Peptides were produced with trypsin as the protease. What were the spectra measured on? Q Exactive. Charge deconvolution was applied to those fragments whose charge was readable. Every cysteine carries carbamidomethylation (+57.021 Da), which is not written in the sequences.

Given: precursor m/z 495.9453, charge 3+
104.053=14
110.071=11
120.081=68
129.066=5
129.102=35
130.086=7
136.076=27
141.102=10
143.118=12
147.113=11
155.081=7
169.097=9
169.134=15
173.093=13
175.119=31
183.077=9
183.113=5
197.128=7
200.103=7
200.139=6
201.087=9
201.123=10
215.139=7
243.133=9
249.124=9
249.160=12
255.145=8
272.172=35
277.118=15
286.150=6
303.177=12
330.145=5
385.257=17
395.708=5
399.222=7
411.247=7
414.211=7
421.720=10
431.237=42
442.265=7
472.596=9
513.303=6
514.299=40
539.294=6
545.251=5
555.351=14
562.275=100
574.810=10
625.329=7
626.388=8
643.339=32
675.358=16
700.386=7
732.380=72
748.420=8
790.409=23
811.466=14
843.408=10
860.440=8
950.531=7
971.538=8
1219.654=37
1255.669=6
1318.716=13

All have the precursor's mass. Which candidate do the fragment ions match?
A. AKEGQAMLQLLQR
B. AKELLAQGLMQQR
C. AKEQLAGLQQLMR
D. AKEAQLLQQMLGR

Answer: B
In terms of matched b and y ions, the counts are 3 for A, 12 for B, 4 for C and 3 for D.

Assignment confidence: very high, 98%
Labelled peaks: 104.053 Imm-M; 175.119 y1; 183.113 b2-NH3; 200.139 b2; 286.150 y2-NH3; 303.177 y2; 414.211 y3-NH3; 431.237 y3; 442.265 b4; 545.251 y4-NH3; 555.351 b5; 562.275 y4; 626.388 b6; 675.358 y5; 732.380 y6; 811.466 b8; 843.408 y7-NH3; 860.440 y7